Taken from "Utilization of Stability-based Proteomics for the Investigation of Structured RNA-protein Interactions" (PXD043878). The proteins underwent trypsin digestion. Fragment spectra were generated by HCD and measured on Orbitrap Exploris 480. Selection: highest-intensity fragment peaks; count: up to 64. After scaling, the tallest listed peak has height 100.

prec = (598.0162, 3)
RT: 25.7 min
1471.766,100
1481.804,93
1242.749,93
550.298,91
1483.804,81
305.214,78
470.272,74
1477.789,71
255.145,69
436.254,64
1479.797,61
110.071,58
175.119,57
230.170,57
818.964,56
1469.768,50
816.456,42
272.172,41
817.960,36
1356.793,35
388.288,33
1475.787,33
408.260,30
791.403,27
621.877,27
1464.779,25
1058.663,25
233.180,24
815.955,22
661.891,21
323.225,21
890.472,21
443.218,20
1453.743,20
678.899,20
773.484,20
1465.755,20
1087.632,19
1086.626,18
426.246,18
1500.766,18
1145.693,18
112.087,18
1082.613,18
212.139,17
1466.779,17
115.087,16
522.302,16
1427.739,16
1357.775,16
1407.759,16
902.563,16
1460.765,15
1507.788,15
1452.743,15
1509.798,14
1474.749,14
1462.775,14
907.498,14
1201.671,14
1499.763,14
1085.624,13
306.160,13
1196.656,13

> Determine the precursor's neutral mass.
The calculation (m/z − 1.00728) × 3 returns 1791.027 Da.

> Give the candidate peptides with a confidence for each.
- [TMTpro]-MNPSGVK[TMTpro]PTPR: high

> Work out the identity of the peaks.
{"R-NH3 immonium": 112.087, "y1": 175.119, "y2-NH3": 255.145, "y2": 272.172, "cleaved tag": 305.214, "a1": 408.260, "b1": 436.254, "y4": 470.272, "a2": 522.302, "b2": 550.298, "y9^2": 621.877, "b7^2": 661.891, "y10^2": 678.899, "int. PSGVK[TMTpro]": 773.484, "b5": 791.403, "b6": 890.472, "y7": 1058.663, "y8": 1145.693, "y9": 1242.749, "y10": 1356.793}

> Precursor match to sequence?
The calculated value is m/z 598.0180, and the resulting error is -3.0 ppm.